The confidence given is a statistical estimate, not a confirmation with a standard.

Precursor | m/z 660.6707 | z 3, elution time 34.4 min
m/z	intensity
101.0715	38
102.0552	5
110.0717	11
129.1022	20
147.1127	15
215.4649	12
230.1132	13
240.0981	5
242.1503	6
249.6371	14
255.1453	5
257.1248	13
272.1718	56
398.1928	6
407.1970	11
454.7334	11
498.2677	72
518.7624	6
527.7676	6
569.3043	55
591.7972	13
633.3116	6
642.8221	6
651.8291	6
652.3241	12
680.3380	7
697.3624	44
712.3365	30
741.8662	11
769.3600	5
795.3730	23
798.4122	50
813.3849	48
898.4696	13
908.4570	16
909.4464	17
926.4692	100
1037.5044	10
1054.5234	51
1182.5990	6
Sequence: ILQQTM[Oxidation]PPEQSFFLER
Match probability: 60%
Lower-ranked matches: none of these, 40%
Explained peaks: imm(Q) 101.0715 | imm(E) 102.0552 | y7-H2O++ 454.7334 | y6 798.4122 | y13++ 813.3849 | b8-NH3 908.4570 | y7-NH3 909.4464 | y7 926.4692 | b9-NH3 1037.5044 | b9 1054.5234 | b10 1182.5990

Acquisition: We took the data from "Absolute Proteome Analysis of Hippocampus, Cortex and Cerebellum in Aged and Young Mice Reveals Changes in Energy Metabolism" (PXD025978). Source species: Mus musculus. Conditions of this sample: strain: C57BL/10J; extract: SDS lysate, MED FASP LysC and trypsin digest. Cleaved with trypsin. Fragment spectra were generated by HCD and measured on Q Exactive HF.